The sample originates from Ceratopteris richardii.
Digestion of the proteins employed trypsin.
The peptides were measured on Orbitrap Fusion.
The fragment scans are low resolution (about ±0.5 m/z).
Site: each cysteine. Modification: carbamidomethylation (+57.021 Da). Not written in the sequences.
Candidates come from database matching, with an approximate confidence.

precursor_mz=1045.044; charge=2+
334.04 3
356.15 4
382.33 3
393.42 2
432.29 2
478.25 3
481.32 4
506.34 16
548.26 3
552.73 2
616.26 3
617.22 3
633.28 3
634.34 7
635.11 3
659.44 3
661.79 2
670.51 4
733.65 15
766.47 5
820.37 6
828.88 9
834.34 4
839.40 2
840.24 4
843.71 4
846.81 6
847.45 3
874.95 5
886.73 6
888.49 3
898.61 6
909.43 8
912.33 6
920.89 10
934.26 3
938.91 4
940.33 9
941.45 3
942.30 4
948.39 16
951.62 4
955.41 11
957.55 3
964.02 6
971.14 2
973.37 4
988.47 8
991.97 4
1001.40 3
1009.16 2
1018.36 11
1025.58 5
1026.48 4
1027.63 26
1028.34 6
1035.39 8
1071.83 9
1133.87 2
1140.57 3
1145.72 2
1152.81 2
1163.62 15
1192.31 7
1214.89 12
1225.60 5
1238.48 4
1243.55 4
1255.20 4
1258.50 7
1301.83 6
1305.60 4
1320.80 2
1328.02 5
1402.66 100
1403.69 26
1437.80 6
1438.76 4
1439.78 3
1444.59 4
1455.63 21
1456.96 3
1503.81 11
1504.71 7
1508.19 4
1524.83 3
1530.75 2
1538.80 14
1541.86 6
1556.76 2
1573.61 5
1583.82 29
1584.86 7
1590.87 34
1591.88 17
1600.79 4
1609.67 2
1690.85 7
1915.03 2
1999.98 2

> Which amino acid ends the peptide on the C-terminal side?
K, that is, lysine.

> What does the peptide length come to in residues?
Its length is 20 residues.

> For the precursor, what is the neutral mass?
2088.073 Da [(m/z − 1.00728) × 2].

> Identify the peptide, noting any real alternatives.
SIAQVSTPDGSSLLVQPFDK
Estimated confidence: 0.99

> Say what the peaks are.
b4-H2O	382.33
b5-H2O	481.32
y4	506.34
y5-H2O	616.26
y5	634.34
a7	659.44
b7-NH3	670.51
b8-H2O	766.47
y17++	909.43
b11-H2O	1025.58
b13-H2O	1225.60
b13	1243.55
y13	1402.66
y13 M+1	1403.69
b15-H2O	1437.80
b15	1455.63
y14	1503.81
y14 M+1	1504.71
b16	1583.82
b16 M+1	1584.86
y15	1590.87
y15 M+1	1591.88
a19	1915.03

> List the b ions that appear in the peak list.
b13, b15 and b16.

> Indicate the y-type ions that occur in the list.
y4, y5, y13, y14, y15 and y17.